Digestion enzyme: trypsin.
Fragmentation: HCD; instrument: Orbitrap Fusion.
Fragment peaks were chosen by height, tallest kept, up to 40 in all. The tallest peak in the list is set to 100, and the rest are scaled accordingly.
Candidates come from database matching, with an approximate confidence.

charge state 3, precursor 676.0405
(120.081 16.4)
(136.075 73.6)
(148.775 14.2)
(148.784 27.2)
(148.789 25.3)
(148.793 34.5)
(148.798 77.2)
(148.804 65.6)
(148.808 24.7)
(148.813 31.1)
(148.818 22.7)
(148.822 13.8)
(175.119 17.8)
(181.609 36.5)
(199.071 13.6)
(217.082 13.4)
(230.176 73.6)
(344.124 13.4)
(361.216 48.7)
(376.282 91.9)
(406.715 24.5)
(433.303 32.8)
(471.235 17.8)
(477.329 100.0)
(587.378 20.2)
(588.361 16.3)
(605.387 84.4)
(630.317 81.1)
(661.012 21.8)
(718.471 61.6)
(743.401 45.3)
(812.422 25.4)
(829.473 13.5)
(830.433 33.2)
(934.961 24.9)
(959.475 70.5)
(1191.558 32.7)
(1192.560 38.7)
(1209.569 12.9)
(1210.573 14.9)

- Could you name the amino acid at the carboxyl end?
  K = lysine.

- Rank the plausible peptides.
  (+229.16)-MPGDLSEYSVIQTK(+229.16) (confident, 99%)

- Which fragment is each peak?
  376.28 -> y1+, 477.33 -> y2+, 605.39 -> y3+, 718.47 -> y4+, 361.22 -> b1+, 630.32 -> b4+, 743.40 -> b5+, 830.43 -> b6+, 959.48 -> b7+, 1209.57 -> b9+, 587.38 -> y3-H2O+, 588.36 -> y3-NH3+, 812.42 -> b6-H2O+, 1191.56 -> b9-H2O+, 199.07 -> SE-H2O internal, 217.08 -> SE internal, 136.08 -> Y immonium, 1192.56 -> b9-H2O+ isotope, 1210.57 -> b9+ isotope

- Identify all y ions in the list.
  y1, y2, y3 and y4.

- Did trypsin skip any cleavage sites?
  No site was missed.